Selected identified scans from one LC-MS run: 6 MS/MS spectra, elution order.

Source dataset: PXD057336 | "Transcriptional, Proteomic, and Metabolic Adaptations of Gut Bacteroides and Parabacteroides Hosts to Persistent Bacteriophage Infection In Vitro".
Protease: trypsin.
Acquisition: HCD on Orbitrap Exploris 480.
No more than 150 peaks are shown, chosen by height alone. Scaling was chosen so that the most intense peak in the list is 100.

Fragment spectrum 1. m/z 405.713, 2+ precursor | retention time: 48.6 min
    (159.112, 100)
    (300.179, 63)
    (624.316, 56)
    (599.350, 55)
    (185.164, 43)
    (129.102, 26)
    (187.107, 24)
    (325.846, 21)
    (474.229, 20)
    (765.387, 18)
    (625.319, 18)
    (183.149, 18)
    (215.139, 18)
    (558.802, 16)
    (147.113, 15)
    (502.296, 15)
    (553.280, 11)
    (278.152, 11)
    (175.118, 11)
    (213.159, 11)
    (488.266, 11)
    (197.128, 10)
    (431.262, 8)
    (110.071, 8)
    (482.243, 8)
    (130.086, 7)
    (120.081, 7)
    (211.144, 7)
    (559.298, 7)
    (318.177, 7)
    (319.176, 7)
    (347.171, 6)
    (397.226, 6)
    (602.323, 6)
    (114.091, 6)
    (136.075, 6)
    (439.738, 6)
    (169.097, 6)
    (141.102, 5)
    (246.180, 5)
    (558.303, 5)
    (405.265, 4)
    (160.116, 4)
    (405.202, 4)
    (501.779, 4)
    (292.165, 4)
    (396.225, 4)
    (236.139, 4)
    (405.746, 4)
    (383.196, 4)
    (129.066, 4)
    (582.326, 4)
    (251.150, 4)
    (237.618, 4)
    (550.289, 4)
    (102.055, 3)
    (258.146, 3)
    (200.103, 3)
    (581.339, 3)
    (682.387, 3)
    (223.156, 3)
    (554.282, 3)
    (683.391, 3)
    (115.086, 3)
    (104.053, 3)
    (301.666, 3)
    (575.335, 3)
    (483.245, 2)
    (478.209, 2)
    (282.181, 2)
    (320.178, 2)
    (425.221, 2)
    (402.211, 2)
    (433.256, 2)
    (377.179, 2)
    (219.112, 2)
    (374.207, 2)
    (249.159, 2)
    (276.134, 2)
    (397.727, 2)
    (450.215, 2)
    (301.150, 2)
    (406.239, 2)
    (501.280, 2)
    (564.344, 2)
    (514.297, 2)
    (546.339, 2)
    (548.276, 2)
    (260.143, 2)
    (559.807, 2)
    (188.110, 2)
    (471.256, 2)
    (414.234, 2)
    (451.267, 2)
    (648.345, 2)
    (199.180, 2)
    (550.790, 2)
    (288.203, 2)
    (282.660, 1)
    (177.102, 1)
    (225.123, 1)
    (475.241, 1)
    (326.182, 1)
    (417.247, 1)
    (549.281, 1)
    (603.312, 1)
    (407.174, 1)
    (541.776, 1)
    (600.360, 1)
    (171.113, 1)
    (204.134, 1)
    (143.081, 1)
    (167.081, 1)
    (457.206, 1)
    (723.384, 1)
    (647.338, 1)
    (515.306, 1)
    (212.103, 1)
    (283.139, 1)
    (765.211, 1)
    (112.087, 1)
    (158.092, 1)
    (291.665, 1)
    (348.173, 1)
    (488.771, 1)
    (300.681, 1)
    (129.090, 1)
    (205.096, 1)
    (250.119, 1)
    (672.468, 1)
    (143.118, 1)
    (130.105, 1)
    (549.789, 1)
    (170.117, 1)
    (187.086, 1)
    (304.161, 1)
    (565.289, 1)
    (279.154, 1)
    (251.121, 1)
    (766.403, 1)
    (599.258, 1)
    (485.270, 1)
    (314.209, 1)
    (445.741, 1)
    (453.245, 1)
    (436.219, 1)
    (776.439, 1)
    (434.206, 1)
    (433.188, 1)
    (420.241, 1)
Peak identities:
159.112: a2
624.316: y6
129.102: y1-H2O
187.107: b2
625.319: y6 isotope
147.113: y1
553.280: y5
278.152: y2
482.243: y4
130.086: y1-NH3
120.081: immonium F
347.171: int(AAGF)
169.097: b2-H2O
160.116: a2 isotope
258.146: b3
200.103: int(AAG)
554.282: y5 isotope
104.053: immonium M
483.245: y4 isotope
425.221: y3
276.134: int(AGF)
260.143: y2-H2O
188.110: b2 isotope
407.174: int(AGFM)
723.384: y7
348.173: int(AAGF) isotope
130.105: y1-H2O isotope
279.154: y2 isotope
Proposed sequence: SVAAGFMK [very strong]
Probably co-isolated: VIPALNGK, charge 2, m/z 406.25; its peaks: y2 204.134, b2 213.159, y3 318.177, y4 431.262, y5 502.296, y6 599.350

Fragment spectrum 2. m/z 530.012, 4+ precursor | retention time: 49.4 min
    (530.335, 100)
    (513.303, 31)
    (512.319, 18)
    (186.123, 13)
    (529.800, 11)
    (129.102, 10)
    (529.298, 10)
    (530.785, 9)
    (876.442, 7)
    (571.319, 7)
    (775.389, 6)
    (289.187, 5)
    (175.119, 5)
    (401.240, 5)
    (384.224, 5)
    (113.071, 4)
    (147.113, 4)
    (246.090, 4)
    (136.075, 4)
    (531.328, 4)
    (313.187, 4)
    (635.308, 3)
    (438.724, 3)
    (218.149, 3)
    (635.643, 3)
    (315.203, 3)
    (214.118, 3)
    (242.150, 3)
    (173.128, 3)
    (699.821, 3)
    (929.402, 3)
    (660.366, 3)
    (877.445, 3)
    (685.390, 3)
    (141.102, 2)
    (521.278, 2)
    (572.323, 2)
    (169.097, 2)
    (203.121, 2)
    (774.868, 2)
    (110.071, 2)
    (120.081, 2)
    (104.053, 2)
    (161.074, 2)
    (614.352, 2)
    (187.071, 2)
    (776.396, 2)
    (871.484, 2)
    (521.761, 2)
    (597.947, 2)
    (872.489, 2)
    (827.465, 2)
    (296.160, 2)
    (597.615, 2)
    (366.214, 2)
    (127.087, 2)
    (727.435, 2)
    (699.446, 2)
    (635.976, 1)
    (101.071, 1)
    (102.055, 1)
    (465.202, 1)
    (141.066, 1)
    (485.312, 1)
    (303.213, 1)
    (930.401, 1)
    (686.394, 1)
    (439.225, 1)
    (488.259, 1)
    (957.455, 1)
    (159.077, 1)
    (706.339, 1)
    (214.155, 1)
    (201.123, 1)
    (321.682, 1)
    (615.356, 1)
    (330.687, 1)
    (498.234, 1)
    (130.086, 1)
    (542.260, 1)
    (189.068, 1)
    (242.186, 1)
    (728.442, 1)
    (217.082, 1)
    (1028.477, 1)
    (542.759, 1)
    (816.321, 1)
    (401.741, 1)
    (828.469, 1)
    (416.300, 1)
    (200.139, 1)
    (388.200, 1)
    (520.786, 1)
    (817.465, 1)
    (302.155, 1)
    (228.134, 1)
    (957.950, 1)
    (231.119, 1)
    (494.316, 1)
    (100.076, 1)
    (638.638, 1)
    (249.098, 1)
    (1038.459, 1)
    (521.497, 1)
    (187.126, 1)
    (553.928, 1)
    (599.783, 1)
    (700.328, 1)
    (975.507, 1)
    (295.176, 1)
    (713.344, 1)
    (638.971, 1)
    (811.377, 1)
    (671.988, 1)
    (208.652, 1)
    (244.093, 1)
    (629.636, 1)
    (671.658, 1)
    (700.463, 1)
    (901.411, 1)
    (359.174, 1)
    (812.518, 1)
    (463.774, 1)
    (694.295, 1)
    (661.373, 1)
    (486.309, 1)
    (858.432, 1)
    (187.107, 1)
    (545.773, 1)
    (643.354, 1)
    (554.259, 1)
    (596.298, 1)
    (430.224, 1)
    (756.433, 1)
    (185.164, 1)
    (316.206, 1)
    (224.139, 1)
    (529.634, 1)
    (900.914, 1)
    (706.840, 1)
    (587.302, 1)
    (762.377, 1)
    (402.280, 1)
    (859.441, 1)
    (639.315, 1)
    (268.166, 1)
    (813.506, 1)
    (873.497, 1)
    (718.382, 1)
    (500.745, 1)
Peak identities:
186.123: a2
876.442: y7
775.389: y6
175.119: y1
136.075: immonium Y
635.308: y16 3+
438.724: y7 2+
635.643: y16 3+ isotope
214.118: b2
660.366: y5
877.445: y7 isotope
774.868: y13 2+
110.071: immonium H
776.396: y6 isotope
597.947: y15 3+ isotope
597.615: y15 3+
635.976: y16 3+ 2nd isotope
101.071: immonium Q
102.055: immonium E
303.213: y2
439.225: y7 2+ isotope
488.259: y8 2+
706.339: y12 2+
321.682: y5-H2O 2+
330.687: y5 2+
416.300: y3
200.139: y3-NH3 2+
388.200: y6 2+
187.126: a2 isotope
975.507: y8
208.652: y3 2+
661.373: y5 isotope
858.432: y7-H2O
545.773: y9 2+
596.298: y10 2+
706.840: y12 2+ isotope
859.441: y7-H2O isotope
Proposed sequence: NVLNQHGYTDVTDEDIKR [very strong]
Probably co-isolated: ADGSLEGLPAK, charge 2, m/z 529.28; its peaks: y1 147.113, b2 187.071, y2 218.149, b3 244.093, y3 315.203, y6 614.352, y7 727.435, y9 871.484

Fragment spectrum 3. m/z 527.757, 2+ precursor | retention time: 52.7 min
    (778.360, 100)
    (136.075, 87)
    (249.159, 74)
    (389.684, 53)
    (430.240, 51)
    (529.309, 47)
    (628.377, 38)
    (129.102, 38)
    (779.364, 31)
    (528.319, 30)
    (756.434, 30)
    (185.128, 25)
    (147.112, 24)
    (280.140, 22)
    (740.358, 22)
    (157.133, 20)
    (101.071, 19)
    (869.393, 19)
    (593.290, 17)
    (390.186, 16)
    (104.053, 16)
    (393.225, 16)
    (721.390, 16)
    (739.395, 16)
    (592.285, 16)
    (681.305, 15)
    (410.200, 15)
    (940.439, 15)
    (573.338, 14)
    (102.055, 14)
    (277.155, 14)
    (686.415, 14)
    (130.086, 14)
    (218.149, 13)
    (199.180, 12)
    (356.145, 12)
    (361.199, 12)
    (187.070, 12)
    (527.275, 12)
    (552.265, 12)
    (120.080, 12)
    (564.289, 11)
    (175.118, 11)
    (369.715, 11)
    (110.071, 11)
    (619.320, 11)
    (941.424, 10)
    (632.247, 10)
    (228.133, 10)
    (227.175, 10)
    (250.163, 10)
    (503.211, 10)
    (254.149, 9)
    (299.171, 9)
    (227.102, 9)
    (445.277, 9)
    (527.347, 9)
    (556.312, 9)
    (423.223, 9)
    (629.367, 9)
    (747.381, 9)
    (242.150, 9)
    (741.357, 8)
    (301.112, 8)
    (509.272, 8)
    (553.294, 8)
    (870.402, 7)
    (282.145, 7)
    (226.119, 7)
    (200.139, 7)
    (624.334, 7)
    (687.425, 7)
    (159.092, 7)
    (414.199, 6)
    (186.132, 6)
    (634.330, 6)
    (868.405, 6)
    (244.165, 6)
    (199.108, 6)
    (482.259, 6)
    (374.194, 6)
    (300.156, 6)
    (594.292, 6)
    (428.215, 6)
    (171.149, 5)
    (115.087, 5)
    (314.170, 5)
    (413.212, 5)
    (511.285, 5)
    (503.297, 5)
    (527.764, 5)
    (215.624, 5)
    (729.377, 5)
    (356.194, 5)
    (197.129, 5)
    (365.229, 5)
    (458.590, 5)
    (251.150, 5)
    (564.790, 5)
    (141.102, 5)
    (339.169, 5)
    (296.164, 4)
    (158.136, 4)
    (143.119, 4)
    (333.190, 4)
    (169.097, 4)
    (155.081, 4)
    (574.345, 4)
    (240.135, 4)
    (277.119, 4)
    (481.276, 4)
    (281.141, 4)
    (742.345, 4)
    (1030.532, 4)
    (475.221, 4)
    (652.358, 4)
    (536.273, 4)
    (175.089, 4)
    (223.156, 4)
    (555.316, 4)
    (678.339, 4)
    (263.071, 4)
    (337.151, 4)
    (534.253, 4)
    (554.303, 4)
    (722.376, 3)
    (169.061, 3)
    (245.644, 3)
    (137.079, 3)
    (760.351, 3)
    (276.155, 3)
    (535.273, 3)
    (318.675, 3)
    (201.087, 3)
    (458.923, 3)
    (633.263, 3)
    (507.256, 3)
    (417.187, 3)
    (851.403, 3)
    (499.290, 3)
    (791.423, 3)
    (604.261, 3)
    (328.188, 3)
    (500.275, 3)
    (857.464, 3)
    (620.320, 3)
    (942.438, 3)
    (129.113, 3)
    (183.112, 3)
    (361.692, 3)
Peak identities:
778.360: y6
136.075: immonium Y
249.159: a2
389.684: y6 2+
129.102: y1-H2O
779.364: y6 isotope
147.112: y1
390.186: y6 2+ isotope
681.305: y5
102.055: immonium E
277.155: b2
130.086: y1-NH3
356.145: int(PEE)
552.265: y4
120.080: immonium F
941.424: y7
250.163: a2 isotope
503.211: int(PEEF)
423.223: y3
356.194: b3-H2O
534.253: y4-H2O
137.079: immonium Y isotope
760.351: y6-H2O
276.155: y2
Proposed sequence: IYPEEFEK [very strong]
Probably co-isolated: AAHLPEQM[+15.9949]IQNIAK, charge 3, m/z 527.28; its peaks: y2 218.149, b3 280.140, b4 393.225, y4 445.277, y5 573.338, b6 619.320, y6 686.415, b7 747.381

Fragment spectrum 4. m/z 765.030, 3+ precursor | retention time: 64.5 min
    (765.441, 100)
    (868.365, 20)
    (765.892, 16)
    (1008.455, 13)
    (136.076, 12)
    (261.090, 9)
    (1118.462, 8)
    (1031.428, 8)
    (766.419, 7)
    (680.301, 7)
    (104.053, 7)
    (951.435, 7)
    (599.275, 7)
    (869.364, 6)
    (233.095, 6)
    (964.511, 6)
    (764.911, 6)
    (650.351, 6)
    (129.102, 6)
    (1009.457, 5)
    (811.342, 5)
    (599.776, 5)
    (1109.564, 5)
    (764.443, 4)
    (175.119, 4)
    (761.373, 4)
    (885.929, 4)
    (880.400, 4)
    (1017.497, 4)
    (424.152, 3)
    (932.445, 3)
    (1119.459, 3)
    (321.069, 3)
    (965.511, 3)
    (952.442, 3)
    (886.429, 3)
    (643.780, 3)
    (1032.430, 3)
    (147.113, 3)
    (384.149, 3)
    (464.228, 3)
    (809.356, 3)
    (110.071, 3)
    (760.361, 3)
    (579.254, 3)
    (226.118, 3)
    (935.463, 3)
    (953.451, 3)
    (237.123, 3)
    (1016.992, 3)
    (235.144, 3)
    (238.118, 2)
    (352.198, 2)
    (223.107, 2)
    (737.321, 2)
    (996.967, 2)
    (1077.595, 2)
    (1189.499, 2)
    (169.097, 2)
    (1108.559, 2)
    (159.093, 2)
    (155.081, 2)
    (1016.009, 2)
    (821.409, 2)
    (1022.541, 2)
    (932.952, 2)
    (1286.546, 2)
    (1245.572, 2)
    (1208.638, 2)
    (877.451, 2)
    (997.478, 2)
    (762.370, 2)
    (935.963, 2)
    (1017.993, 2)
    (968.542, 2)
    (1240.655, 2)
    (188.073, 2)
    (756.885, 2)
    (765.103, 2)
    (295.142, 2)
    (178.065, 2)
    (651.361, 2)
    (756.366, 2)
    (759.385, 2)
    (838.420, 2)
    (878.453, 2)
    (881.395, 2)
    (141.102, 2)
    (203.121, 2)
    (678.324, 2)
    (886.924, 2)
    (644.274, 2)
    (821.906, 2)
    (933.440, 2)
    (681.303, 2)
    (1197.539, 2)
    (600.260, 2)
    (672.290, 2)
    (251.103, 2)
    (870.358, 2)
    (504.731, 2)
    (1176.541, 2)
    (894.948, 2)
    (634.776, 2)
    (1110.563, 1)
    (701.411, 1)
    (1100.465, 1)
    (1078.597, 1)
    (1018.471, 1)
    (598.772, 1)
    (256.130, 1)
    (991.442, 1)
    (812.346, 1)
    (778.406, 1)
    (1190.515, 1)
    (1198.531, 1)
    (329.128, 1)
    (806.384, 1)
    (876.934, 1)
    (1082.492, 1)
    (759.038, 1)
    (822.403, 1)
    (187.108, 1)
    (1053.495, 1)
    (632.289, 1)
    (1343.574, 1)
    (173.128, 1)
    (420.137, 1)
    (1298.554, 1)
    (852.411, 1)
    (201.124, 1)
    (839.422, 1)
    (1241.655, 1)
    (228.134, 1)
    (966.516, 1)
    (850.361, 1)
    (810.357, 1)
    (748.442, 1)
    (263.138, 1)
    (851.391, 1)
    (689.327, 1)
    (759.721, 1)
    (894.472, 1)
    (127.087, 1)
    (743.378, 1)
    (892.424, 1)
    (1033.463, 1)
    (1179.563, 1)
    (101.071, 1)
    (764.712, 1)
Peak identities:
136.076: immonium Y
261.090: b2
104.053: immonium M
233.095: a2
964.511: y8
650.351: y5
129.102: y1-H2O
761.373: y6-NH3
885.929: y15 2+
1017.497: y17 2+ isotope
424.152: b3
965.511: y8 isotope
886.429: y15 2+ isotope
147.113: y1
935.463: y16 2+
1016.992: y17 2+
1077.595: y9
821.409: y14 2+
762.370: y6-NH3 isotope
935.963: y16 2+ isotope
1017.993: y17 2+ 2nd isotope
1240.655: y10
886.924: y15 2+ 2nd isotope
821.906: y14 2+ isotope
1078.597: y9 isotope
778.406: y6
822.403: y14 2+ 2nd isotope
1241.655: y10 isotope
966.516: y8 2nd isotope
101.071: immonium Q
Proposed sequence: MEYVEGTNEYISVQPDYKK [very strong]
Probably co-isolated: TLHPDNMAAGPASYGMTDTMGR, charge 3, m/z 765.33; its peaks: y1 175.119, b3 352.198, y4 464.228, y5 579.254, b6 678.324, y6 680.301, b7 809.356, y7 811.342, y8 868.365, b8 880.400, b9 951.435, b10 1008.455, y9 1031.428, y10 1118.462, b12 1176.541, y11 1189.499, y12 1286.546, y13 1343.574

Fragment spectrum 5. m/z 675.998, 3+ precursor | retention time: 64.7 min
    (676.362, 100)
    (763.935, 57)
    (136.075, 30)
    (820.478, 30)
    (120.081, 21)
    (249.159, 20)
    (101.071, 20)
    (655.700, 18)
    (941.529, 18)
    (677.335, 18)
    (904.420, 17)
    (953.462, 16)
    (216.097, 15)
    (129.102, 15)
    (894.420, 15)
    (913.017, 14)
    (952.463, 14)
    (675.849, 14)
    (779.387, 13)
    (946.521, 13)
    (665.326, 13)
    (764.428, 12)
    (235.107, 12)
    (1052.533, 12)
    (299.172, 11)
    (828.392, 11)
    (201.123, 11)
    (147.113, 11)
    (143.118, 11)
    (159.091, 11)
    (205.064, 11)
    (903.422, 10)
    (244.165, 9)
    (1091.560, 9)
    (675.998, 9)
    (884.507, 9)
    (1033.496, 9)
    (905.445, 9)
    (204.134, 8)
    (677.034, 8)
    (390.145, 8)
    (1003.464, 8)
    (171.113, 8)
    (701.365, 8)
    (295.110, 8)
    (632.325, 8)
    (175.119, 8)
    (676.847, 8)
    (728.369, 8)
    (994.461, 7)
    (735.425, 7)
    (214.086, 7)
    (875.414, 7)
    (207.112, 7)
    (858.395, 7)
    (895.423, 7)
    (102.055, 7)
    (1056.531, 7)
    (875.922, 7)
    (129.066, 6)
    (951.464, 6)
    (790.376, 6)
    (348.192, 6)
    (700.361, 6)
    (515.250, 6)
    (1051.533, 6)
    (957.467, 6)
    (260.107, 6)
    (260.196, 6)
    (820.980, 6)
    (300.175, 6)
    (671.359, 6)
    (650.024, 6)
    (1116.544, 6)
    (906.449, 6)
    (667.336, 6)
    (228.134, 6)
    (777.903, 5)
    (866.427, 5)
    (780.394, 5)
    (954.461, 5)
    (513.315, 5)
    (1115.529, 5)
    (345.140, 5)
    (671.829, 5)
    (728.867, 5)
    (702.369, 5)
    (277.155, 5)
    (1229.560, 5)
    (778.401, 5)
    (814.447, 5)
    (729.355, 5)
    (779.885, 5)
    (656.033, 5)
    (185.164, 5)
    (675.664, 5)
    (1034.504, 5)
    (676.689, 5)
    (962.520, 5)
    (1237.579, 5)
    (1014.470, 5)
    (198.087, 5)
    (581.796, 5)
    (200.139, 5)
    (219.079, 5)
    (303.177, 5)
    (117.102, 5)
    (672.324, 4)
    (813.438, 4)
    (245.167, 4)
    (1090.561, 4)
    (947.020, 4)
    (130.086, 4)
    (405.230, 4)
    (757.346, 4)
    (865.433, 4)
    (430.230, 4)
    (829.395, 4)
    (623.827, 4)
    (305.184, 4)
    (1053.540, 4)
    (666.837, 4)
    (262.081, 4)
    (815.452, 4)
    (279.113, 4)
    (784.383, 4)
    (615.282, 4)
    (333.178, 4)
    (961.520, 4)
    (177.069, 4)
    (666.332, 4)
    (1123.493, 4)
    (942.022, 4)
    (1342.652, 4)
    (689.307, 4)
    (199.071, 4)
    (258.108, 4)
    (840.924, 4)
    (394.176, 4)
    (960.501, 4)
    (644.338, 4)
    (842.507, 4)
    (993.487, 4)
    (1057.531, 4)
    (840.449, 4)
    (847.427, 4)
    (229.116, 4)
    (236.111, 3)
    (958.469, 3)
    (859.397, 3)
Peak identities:
136.075: immonium Y
120.081: immonium F
249.159: a2
129.102: y1-H2O
894.420: y8
779.387: y7
147.113: y1
903.422: b16-NH3 2+
675.998: precursor 3+
1033.496: b9
204.134: y2
632.325: y6
875.414: y16 2+
895.423: y8 isotope
102.055: immonium E
875.922: y16 2+ isotope
780.394: y7 isotope
1115.529: b10-NH3
277.155: b2
1034.504: b9 isotope
130.086: y1-NH3
333.178: y3
993.487: y9
Proposed sequence: YIGNKDVNEVDFGLEEGK [strong]
Probably co-isolated: TNEQVILNTWYGGEM[+15.9949]KK, charge 3, m/z 676.33; its peaks: b2 216.097, b3 345.140, y6 665.326, y7 828.392, y8 1014.470, y10 1229.560, y11 1342.652

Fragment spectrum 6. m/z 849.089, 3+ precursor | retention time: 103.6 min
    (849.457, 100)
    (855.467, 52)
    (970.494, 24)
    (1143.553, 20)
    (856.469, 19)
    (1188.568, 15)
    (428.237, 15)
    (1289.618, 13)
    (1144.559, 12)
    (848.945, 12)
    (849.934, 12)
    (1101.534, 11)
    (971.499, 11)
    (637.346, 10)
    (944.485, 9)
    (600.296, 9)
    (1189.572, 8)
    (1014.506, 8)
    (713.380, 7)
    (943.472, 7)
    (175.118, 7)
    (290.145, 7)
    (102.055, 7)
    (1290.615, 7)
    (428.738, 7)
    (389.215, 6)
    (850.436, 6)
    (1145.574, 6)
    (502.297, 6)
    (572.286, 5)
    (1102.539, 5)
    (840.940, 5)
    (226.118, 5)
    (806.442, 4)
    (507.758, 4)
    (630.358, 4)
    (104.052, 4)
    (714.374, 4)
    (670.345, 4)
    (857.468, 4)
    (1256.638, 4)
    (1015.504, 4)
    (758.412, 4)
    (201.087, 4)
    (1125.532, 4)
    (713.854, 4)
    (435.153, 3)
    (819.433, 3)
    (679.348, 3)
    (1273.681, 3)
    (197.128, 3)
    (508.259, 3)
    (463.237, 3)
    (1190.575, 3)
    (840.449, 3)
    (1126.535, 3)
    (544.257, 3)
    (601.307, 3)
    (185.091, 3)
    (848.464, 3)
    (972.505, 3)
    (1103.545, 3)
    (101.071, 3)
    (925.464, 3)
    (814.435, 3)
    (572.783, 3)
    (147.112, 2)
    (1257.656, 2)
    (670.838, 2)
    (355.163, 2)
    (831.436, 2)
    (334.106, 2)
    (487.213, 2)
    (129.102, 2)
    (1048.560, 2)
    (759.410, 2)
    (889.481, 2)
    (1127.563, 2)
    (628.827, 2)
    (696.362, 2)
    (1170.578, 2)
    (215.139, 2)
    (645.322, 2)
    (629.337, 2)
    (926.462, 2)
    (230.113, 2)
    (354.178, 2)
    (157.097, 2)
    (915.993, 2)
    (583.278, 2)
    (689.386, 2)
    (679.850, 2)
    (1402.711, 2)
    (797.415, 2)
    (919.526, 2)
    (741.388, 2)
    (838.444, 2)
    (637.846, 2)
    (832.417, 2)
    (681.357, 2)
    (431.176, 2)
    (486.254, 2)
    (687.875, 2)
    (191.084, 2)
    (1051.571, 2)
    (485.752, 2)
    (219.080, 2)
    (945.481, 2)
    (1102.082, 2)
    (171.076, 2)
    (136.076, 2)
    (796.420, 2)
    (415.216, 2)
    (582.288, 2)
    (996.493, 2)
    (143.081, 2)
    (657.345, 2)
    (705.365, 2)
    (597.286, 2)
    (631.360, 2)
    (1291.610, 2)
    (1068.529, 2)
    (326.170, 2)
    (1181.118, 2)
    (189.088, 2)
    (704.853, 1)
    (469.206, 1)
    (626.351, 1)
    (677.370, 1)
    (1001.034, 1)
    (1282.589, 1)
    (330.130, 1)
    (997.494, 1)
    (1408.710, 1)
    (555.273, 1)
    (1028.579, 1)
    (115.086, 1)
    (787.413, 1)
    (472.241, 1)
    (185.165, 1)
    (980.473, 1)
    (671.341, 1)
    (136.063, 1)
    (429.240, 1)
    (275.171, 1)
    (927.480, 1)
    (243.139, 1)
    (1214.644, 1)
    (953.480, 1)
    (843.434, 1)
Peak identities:
855.467: y7
970.494: y8
1143.553: b11
856.469: y7 isotope
1188.568: y10
428.237: y7 2+
1289.618: y11
1144.559: b11 isotope
1101.534: y9
971.499: y8 isotope
600.296: b6
1189.572: y10 isotope
1014.506: b10
713.380: b7
943.472: b9
175.118: y1
290.145: y2
102.055: immonium E
1290.615: y11 isotope
428.738: y7 2+ isotope
389.215: y3
502.297: y4
1102.539: y9 isotope
226.118: int(PQ)
630.358: y5
104.052: immonium M
857.468: y7 2nd isotope
1256.638: b12
1015.504: b10 isotope
758.412: y6
201.087: int(EA)
1125.532: b11-H2O
435.153: int(TSMD)
197.128: int(LT-H2O)
1190.575: y10 2nd isotope
1126.535: b11-H2O isotope
185.091: b2
972.505: y8 2nd isotope
1103.545: y9 2nd isotope
101.071: immonium Q
925.464: b9-H2O
814.435: b8
355.163: b4-H2O
334.106: int(SMD)
487.213: b5
759.410: y6 isotope
696.362: b7-NH3
215.139: int(LT)
926.462: b9-H2O isotope
354.178: int(PQQ)
157.097: a2
583.278: b6-NH3
1402.711: y12
797.415: b8-NH3
741.388: y6-NH3
838.444: y7-NH3
681.357: int(PQQLVD)
431.176: int(TEAE)
486.254: y8 2+ isotope
191.084: int(SM-CO)
485.752: y8 2+
219.080: int(SM)
171.076: int(ST-H2O)
796.420: b8-H2O
415.216: int(LTEA)
582.288: b6-H2O
996.493: b10-H2O
631.360: y5 isotope
1291.610: y11 2nd isotope
189.088: int(ST)
469.206: b5-H2O
626.351: int(PSTNIL)
330.130: int(EAE)
997.494: b10-H2O isotope
429.240: y7 2+ 2nd isotope
243.139: y4-NH3 2+
953.480: y8-NH3
Proposed sequence: SPSTNILTEAELTSMDPQQLVDR [very strong]